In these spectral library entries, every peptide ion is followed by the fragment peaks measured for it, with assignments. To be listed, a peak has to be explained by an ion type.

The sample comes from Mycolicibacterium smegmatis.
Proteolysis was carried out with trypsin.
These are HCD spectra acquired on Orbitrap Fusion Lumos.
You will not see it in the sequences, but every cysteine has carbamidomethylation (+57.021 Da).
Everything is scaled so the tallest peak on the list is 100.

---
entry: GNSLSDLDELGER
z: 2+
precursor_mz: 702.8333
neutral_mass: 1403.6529
MZ: [172.0709, 241.0924, 259.1025, 718.3359, 831.4227, 946.4409, 1033.4723]
I: [40, 48, 30, 36, 61, 46, 100]
ann: ["b2", "b3-H2O", "b3", "y6", "y7", "y8", "y9"]
ID confidence: firm, 99%

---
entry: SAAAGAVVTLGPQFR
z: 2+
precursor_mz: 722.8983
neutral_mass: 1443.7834
MZ: [159.0755, 175.1180, 200.1014, 230.1117, 271.1378, 283.1376, 340.1589, 358.1703, 401.2104, 411.1952, 429.2056, 510.2622, 528.2731, 547.2946, 604.3142, 608.3376, 717.3981, 818.4434, 917.5110, 1016.5781, 1087.6112, 1144.6344, 1215.6842]
I: [14, 10, 11, 37, 10, 16, 33, 10, 10, 48, 71, 17, 20, 29, 100, 8, 34, 76, 99, 59, 16, 32, 10]
ann: ["b2", "y1", "int AAG", "b3", "int AAAG", "b4-H2O", "b5-H2O", "b5", "y7-NH3²⁺", "b6-H2O", "b6", "b7-H2O", "b7", "y4", "y5", "y12²⁺", "y6", "y7", "y8", "y9", "y10", "y11", "y12"]
ID confidence: firm, 99%